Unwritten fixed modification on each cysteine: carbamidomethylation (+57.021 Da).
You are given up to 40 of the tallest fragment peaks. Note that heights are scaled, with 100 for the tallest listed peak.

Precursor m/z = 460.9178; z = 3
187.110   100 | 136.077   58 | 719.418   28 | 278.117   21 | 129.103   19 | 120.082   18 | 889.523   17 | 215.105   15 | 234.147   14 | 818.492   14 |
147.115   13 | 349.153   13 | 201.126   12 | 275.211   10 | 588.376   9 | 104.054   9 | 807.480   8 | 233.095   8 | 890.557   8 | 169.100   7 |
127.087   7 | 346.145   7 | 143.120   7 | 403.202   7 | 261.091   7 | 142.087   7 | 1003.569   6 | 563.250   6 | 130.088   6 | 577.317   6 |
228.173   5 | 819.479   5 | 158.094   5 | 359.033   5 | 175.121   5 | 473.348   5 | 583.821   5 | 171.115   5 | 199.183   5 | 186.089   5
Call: DVYNAVMDVVKK [almost certain, 99%]
Modified residues: none
Molecular formula: C61H101N15O19S
Monoisotopic mass: 1379.7119 Da
Precursor mass error: +14.2 ppm
Intensity explained: 75%
Backbone bonds with an ion: 9 of 11
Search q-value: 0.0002
Protein match: FACT complex subunit SPT16 (SUPT16H, Q9Y5B9)
Peptide ends: one end was not made by the enzyme
Fragment annotation: 147.115: y1, 275.211: y2, 473.348: y4, 588.376: y5, 719.418: y6, 818.492: y7, 889.523: y8, 1003.569: y9, 583.821: y10^2, 215.105: b2, 563.250: b5, 129.103: y1-18, 130.088: y1-17, 187.110: a2, 143.120: internal-AV-28, 158.094: internal-NA-28, 171.115: internal-AV, 186.089: internal-NA, 228.173: internal-VK, 278.117: internal-YN, 346.145: internal-VMD, 349.153: internal-YNA, 104.054: M immonium, 136.077: Y immonium

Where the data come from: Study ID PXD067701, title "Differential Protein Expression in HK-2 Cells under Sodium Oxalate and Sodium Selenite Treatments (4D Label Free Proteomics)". Sample source (organism): Homo sapiens. Sample conditions: strain: HK-2; material: cells. Proteins were proteolysed with trypsin. Fragmentation by HCD; spectra measured on Q Exactive.